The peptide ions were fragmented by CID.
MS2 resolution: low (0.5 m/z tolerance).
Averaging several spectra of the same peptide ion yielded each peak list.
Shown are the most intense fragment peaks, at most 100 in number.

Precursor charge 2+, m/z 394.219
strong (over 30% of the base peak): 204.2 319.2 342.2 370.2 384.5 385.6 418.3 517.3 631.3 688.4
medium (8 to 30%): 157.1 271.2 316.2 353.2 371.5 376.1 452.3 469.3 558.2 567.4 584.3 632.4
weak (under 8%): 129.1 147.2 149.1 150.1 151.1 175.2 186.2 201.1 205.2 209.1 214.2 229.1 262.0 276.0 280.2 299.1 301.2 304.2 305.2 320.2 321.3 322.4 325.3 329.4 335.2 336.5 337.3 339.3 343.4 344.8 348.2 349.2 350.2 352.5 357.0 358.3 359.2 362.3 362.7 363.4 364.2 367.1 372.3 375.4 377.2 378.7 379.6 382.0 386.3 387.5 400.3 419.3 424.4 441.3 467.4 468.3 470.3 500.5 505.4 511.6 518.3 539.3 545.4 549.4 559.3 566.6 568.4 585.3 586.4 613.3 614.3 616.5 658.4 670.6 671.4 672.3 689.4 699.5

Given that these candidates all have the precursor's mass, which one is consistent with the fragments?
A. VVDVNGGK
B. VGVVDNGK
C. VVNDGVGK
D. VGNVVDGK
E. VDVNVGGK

D.

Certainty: secure, 99%
Labelled peaks: y1+ = 147.2, y2+ = 204.2, y3+ = 319.2, y4+ = 418.3, y5+ = 517.3, y6+ = 631.3, y6++ = 316.2, y7+ = 688.4, b2+ = 157.1, b3+ = 271.2, b4+ = 370.2, b5+ = 469.3, b6+ = 584.3, y3-H2O+ = 301.2, y7-NH3+ = 671.4, b4-NH3+ = 353.2, b5-NH3+ = 452.3, precursor-H2O++ = 385.6, y4+ M+1 = 419.3, b5+ M+1 = 470.3, y5+ M+1 = 518.3, b6+ M+1 = 585.3, y6+ M+1 = 632.4, y7-NH3+ M+1 = 672.3, y7+ M+1 = 689.4